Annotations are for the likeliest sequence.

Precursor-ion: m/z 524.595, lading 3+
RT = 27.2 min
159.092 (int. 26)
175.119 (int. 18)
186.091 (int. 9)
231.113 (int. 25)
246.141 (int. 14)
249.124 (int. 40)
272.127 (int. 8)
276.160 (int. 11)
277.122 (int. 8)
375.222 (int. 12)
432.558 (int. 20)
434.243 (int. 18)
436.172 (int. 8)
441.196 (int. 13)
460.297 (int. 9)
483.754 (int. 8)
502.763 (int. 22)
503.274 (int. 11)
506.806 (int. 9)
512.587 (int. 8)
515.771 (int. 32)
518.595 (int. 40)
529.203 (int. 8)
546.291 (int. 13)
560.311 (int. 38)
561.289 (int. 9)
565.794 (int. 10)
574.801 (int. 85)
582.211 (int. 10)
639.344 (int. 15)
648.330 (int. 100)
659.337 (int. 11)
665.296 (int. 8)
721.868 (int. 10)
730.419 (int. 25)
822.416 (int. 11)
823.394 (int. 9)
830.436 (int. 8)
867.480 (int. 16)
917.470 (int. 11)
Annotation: 175.119 = y1; 560.311 = y5; 730.419 = y7; 867.480 = y8; 434.243 = y8^2; 546.291 = y10^2; 574.801 = y11^2; 648.330 = y12^2; 432.558 = y12^3; 721.868 = y13^2; 277.122 = b2; 565.794 = y11-H2O^2; 249.124 = a2; 518.595 = precursor-H2O^3
Match: EFFGSHHGLGQVTR, probability 0.99
Explained intensity: 58%
Bond coverage: 8 of 13
Species: Toxoplasma gondii

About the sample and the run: Sample source (organism): Toxoplasma gondii ME49. Protease used: trypsin.